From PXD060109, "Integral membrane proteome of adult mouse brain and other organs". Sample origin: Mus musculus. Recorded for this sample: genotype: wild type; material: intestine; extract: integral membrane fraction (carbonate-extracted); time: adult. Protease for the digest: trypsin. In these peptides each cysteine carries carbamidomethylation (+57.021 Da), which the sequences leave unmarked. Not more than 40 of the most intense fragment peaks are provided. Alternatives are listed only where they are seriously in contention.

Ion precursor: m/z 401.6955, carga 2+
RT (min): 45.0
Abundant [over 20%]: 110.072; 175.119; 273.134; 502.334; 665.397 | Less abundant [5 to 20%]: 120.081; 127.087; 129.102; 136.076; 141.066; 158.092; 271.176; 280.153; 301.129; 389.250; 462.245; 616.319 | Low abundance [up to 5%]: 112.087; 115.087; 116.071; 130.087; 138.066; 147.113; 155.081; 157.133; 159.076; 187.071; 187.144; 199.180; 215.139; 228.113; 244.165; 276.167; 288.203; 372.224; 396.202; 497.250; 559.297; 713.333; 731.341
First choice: ADGPWTR (near certain, 99%)
Mods: none; Molecular formula: C35H51N11O11; Precursor error: -0.6 ppm; Intensity explained: 21%; Bond coverage: 6 of 6; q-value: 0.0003; Species: Mus musculus; Residues the ladder does not order: none
Annotated peaks: 112.09 (imm(R-NH3)), 158.09 (y_1-NH3), 159.08 (a_2), 175.12 (y_1), 187.07 (b_2), 276.17 (y_2), 280.15 (y_4 2+), 462.25 (y_3), 559.30 (y_4), 616.32 (y_5), 713.33 (y_6-H2O), 731.34 (y_6)